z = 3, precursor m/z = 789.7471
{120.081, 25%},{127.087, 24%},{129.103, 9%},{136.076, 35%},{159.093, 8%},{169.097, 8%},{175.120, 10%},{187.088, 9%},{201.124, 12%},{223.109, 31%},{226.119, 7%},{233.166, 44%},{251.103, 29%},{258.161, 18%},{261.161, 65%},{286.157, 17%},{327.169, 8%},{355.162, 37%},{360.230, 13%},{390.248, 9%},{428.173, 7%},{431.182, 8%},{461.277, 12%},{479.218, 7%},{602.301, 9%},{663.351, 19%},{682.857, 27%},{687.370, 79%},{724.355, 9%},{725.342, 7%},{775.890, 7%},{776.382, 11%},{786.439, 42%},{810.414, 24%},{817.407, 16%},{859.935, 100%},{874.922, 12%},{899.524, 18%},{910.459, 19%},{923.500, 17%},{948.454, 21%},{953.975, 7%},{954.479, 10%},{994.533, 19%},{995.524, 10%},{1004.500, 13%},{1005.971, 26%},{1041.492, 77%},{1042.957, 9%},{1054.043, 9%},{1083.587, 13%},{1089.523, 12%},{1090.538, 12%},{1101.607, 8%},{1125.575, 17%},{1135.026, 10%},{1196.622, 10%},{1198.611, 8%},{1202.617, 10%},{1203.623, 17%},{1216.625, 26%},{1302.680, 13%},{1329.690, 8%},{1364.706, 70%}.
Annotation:
  175.120 y1 +R
  390.248 y3 +SK
  663.351 y6 +GTD
  810.414 y7 +F
  923.500 y8 +L
  994.533 y9 +A
  1125.575 y10 +M
  1196.622 y11 +A
  1364.706 y13 +PA
  682.857 y13++
  775.890 y15++ +GE
  859.935 y17++ +PA
  910.459 y18++ +T
  953.975 y19++ +S
  1004.500 y20++ +T
  1054.043 y21++ +V
  261.161 b2 +LF
  360.230 b3 +V
  461.277 b4 +T
  233.166 a2
  169.097 internal-PA
  201.124 internal-VT
  226.119 internal-PAG
  327.169 internal-TPAG
  355.162 internal-PAGE
  120.081 imm. F
  954.479 y19++ 13C
Sequence: LFVTSTPAGEPAAMALFGTDSKR
Probability correct: 99%
Modified residues: none
Chemical formula: C105H167N27O33S
Theoretical neutral mass: 2366.1940 Da
Precursor mass error: +10.7 ppm
Explained intensity: 47%
Bonds covered: 15 of 22
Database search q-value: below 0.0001
Protein's organism: Nitratidesulfovibrio vulgaris
Residues the ladder does not order: L1-F2, P7-A8, G9-E10, P11-A12, G18-D20, S21-K22

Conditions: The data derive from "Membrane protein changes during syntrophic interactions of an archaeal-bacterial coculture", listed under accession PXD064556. Species in the dataset: Nitratidesulfovibrio vulgaris str. Hildenborough and Methanococcus maripaludis S2. Sample conditions: material: whole cells; medium: CCMA medium, anaerobic, 37 °C; time: stationary phase. Enzymatic digestion was performed using trypsin. The mass spectrometer used was Orbitrap Exploris 480, with HCD as the fragmentation method.